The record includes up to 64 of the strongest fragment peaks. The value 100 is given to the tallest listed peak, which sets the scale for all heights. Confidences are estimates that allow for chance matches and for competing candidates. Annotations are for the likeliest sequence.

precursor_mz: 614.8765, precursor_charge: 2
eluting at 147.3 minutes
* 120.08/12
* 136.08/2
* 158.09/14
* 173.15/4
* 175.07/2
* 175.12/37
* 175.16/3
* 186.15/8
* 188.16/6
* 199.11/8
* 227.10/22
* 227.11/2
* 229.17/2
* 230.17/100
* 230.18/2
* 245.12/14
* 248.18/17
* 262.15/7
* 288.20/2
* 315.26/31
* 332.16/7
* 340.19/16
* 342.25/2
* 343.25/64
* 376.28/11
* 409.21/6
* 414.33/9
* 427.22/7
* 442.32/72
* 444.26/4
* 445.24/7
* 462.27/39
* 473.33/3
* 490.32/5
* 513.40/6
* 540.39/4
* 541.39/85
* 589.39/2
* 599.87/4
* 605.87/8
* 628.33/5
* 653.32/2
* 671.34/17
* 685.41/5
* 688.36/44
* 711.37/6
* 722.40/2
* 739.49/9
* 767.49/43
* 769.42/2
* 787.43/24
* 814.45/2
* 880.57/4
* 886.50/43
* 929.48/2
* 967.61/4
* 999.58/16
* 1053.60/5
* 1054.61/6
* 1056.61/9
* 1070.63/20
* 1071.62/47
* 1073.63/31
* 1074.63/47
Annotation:
| m/z | ion |
|---|---|
| 230.17 | whole tag |
| 541.39 | b3 |
| 442.32 | b2 |
| 343.25 | b1 |
| 688.36 | y6 |
| 886.50 | y8 |
| 767.49 | b5 |
| 462.27 | y4 |
| 175.12 | y1 |
| 315.26 | a1 |
| 787.43 | y7 |
| 227.10 | int. PE |
| 671.34 | y6-NH3 |
| 340.19 | int. PEL |
| 158.09 | y1-NH3 |
| 245.12 | y2-NH3 |
| 739.49 | a5 |
| 414.33 | a2 |
| 199.11 | int. PE-CO |
| 605.87 | prec-H2O++ |
| 427.22 | int. PELS |
| 262.15 | y2 |
| 332.16 | y3-NH3 |
| 445.24 | y4-NH3 |
| 513.40 | a3 |
| 880.57 | b6 |
| 967.61 | b7 |
| 444.26 | y4-H2O |
| 769.42 | y7-H2O |
| 175.07 | int. SS |
Best hit: [+229.1629]-LVVPELSSR 99%
Modified residues: a TMT 6/10/11-plex tag on the N-terminus; Error: -0.4 ppm; Intensity explained: 71%; Bonds covered: 7 of 8; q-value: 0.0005; Protein's organism: Homo sapiens; Observed mass: 1227.738 Da; Order not fixed by the main ion series: P4-E5

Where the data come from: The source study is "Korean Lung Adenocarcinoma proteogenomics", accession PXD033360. The sample originates from Homo sapiens. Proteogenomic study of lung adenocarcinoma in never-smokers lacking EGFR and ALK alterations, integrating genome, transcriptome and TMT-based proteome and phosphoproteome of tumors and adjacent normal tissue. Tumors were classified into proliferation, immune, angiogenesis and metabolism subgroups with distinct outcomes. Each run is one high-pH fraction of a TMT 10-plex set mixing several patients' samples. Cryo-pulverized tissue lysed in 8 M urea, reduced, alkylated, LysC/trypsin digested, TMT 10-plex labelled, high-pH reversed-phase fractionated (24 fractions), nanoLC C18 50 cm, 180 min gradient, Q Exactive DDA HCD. Recorded for this sample: material: lung tissue; clinical group: never-smoker lung adenocarcinoma without EGFR or ALK alteration; extract: tryptic peptides, high-pH reversed-phase fraction, global proteome; fraction: 12. Enzyme used for proteolysis: trypsin. Spectra were acquired by HCD fragmentation; the instrument was Q Exactive.